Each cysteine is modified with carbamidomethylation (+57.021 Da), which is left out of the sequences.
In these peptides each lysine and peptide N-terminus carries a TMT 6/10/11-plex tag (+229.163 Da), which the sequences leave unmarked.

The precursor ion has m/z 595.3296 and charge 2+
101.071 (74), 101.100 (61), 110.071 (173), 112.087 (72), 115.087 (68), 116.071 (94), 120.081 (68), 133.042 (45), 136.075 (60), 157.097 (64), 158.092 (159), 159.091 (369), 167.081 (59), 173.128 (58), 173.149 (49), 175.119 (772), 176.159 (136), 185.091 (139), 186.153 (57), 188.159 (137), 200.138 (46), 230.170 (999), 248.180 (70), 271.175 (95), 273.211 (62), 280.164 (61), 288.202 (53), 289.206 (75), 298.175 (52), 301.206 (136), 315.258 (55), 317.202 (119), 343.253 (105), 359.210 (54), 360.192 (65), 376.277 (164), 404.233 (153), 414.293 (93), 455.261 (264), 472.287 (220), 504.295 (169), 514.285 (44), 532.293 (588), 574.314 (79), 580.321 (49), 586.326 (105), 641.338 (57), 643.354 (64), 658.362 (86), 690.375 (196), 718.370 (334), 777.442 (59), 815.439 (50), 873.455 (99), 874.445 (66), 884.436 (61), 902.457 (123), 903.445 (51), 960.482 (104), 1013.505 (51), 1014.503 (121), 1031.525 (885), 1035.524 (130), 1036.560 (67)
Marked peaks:
  175.119 y1
  288.202 y2
  472.287 y4
  658.362 y5
  873.455 y7
  317.202 b1
  404.233 b2
  532.293 b3
  718.370 b4
  902.457 b6
  158.092 y1-NH3
  271.175 y2-NH3
  455.261 y4-NH3
  641.338 y5-NH3
  514.285 b3-H2O
  884.436 b6-H2O
  289.206 a1
  504.295 a3
  690.375 a4
  586.326 p-H2O++
  157.097 internal PS-CO
  167.081 internal PS-H2O
  185.091 internal PS
  280.164 internal PSI-H2O
  298.175 internal PSI
  101.071 Imm-Q
  112.087 Imm-R-NH3
  159.091 Imm-W
  230.170 whole tag
Proposed sequence: SSQWPSIR
Reliability: firm, 99%
Could also be: none found
Calculated mass: 1188.6454 Da; Precursor error: -0.6 ppm; Share of listed intensity explained: 61%; Protein: Deoxyribonuclease-1 (DNASE1, Q4AEE3); Protein positions: 200-207; Taxon: Equus caballus; Precursor neutral mass: 1188.645 Da; Peptide ends: one end was not made by the enzyme

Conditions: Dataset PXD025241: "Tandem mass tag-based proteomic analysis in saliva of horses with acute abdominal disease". The origin of the sample is Equus caballus. Recorded for this sample: material: saliva; mixed conditions: acute abdominal disease and healthy horses with pooled internal standard. Digestion was done with trypsin. Measured on Q Exactive Plus.